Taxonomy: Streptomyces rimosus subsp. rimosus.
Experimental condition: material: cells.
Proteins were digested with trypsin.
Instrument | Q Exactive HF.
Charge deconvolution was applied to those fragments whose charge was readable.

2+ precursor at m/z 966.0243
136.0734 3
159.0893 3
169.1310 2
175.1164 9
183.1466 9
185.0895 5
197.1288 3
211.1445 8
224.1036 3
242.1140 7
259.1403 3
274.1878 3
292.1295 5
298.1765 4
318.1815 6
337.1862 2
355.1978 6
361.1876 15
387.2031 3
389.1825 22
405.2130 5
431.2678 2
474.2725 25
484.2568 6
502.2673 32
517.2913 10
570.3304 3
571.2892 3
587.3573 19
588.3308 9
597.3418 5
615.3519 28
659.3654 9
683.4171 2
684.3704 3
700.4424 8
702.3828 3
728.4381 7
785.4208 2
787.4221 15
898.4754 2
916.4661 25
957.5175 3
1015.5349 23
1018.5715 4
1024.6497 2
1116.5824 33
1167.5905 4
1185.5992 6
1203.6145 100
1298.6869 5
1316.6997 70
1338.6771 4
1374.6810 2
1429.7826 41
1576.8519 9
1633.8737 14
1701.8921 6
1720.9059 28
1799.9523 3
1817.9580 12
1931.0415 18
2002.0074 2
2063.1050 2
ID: LPSGFLLSTVEQAAGWVR
Assignment confidence: very strong
Mods: none
Molecular formula: C89H139N23O25
Mass error: +1.4 ppm
Share of listed intensity explained: 87%
Backbone bonds with an ion: 15 of 17
Protein: NADH-quinone oxidoreductase subunit B (nqo2, A0ABY3Z5H9)
Protein positions: 7-24
Neutral mass: 1930.034 Da
Residues whose order the peaks leave open: G15-W16, V17-R18
Explained peaks:
| m/z | ion |
|---|---|
| 211.1445 | b2 |
| 224.1036 | internal-PSG-H2O |
| 242.1140 | internal-PSG |
| 274.1878 | y2 |
| 292.1295 | internal-SGF |
| 298.1765 | b3 |
| 318.1815 | internal-GFL |
| 337.1862 | b4-H2O |
| 355.1978 | b4 |
| 389.1825 | internal-PSGF |
| 405.2130 | internal-SGFL |
| 431.2678 | internal-GFLL |
| 474.2725 | a5 |
| 484.2568 | b5-H2O |
| 502.2673 | b5 |
| 517.2913 | y4 |
| 587.3573 | a6 |
| 588.3308 | y5 |
| 597.3418 | b6-H2O |
| 615.3519 | b6 |
| 659.3654 | y6 |
| 700.4424 | a7 |
| 728.4381 | b7 |
| 787.4221 | y7 |
| 916.4661 | y8 |
| 957.5175 | precursor-NH3^2 |
| 1015.5349 | y9 |
| 1116.5824 | y10 |
| 1185.5992 | y11-H2O |
| 1203.6145 | y11 |
| 1298.6869 | y12-H2O |
| 1316.6997 | y12 |
| 1429.7826 | y13 |
| 1576.8519 | y14 |
| 1633.8737 | y15 |
| 1720.9059 | y16 |
| 1799.9523 | y17-H2O |
| 1817.9580 | y17 |
| 1931.0415 | precursor |